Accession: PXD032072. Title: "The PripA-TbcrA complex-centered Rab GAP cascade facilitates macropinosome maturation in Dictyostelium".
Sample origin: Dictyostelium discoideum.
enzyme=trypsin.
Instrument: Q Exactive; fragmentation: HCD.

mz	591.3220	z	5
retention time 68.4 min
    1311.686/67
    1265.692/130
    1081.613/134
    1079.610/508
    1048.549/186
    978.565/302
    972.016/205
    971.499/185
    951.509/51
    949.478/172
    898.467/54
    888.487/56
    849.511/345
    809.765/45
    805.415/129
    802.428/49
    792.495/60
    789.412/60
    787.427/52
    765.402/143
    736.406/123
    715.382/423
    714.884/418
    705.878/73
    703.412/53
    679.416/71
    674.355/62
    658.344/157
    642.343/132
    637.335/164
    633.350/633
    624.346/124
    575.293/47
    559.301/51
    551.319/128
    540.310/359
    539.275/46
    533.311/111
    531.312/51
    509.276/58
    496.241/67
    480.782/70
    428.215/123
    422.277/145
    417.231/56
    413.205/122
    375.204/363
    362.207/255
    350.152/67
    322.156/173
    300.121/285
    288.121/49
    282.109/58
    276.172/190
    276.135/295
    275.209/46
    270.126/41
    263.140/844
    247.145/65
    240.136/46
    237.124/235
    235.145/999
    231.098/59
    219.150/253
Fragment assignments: 219.150 is internal VF-CO | 231.098 is internal TE | 235.145 is a2 | 247.145 is internal VF | 263.140 is b2 | 275.209 is y2 | 276.135 is internal FQ | 276.172 is internal FK | 282.109 is internal PSD-H2O | 288.121 is internal TEG | 300.121 is internal PSD | 322.156 is internal YW-CO | 350.152 is internal YW | 362.207 is b3 | 375.204 is internal VFQ | 413.205 is internal PSDL | 422.277 is y3 | 428.215 is internal KPSD | 480.782 is y8-H2O(2+) | 509.276 is b4 | 533.311 is y4-H2O | 540.310 is y9(2+) | 551.319 is y4 | 624.346 is y10-H2O(2+) | 633.350 is y10(2+) | 637.335 is b5 | 679.416 is y5 | 705.878 is y11-H2O(2+) | 714.884 is y11(2+) | 715.382 is y11(2+) iso1 | 736.406 is b6 | 765.402 is y12(2+) | 792.495 is y6 | 849.511 is y7 | 971.499 is y16(2+) | 978.565 is y8 | 1079.610 is y9 | 1265.692 is y10
Proposed sequence: VYVFQVFKPSDLTYWTEGLKEFKK
Probability: 99%
PTMs: none
Theoretical neutral mass: 2951.5473 Da
Intensity explained: 79%
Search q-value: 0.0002
Source protein: PH domain-containing protein DDB_G0275795 (DDB_G0275795, Q1ZXL0)
Residues: 193-216
Taxon: Dictyostelium discoideum